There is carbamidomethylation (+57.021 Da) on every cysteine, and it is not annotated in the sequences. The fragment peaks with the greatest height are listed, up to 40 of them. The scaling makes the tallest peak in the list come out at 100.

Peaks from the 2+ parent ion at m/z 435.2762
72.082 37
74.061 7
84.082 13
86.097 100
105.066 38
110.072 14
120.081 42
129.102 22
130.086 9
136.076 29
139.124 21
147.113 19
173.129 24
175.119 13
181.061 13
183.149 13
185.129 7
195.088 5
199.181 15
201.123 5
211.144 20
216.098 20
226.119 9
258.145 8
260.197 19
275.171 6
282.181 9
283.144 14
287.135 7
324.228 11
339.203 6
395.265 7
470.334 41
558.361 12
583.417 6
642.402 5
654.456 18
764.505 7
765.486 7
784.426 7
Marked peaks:
  147.113 y1
  260.197 y2
  470.334 y4
  583.417 y5
  654.456 y6
  216.098 b2
  287.135 b3
  129.102 y1-H2O
  130.086 y1-NH3
  765.486 y7-NH3
  282.181 int ALP
  324.228 int LPI
  395.265 int ALPI
  84.082 imm. K-NH3
  86.097 imm. L/I
Matches:
- SQALPIIK: 99%
Formula: C40H72N10O11
Precursor mass error: -0.4 ppm
Cleavages seen: 5 of 7
Measured neutral mass: 868.538 Da

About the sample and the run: Proteins were subjected to digestion with trypsin. Mass spectrometer: Q Exactive.